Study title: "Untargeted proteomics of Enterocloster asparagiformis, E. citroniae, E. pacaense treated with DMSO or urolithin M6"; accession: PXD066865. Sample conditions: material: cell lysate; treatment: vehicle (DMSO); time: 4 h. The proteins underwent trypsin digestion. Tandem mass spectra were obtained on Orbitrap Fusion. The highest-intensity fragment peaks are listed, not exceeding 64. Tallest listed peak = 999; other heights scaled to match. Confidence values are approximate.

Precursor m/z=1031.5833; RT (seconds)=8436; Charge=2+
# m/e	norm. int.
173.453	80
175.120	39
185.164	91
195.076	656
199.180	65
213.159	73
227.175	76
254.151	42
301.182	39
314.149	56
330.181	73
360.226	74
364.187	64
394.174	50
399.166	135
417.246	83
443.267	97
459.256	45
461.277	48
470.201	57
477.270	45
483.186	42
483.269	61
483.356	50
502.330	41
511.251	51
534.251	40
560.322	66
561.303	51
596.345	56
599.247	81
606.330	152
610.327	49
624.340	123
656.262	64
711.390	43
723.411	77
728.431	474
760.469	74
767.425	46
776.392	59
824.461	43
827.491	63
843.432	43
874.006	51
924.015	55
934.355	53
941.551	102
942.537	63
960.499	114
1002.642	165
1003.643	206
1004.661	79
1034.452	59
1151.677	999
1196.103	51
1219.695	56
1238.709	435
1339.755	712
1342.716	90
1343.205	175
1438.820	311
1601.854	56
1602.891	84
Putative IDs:
1. LVFTYVTSPLNVPTIIER (prob. 0.99)
Mods: none
Elemental formula: C97H156N22O27
Theoretical neutral mass: 2061.1510 Da
Precursor mass error: +0.5 ppm
Intensity explained: 55%
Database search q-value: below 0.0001
From protein: Solute-binding protein family 3/N-terminal domain-containing protein (CLOSTASPAR_01915, C0CY39)
Protein's organism: [Clostridium] asparagiforme
Measured neutral mass: 2061.152 Da
Order taken from the database: L1-V2, P9-L10, P13-I15, I16-E17
Assignments:
y_1+ 175.120
a_2+ 185.164
internal-II-CO 199.180
b_2+ 213.159
internal-II 227.175
b_3+ 360.226
internal-TYV 364.187
y_3+ 417.246
b_4-H2O+ 443.267
b_4+ 461.277
a_5+ 596.345
b_5-H2O+ 606.330
b_5+ 624.340
y_6-NH3+ 711.390
b_6+ 723.411
y_6+ 728.431
b_7+ 824.461
y_7+ 827.491
y_8+ 941.551
y_10+ 1151.677
y_11+ 1238.709
y_12+ 1339.755
y_13+ 1438.820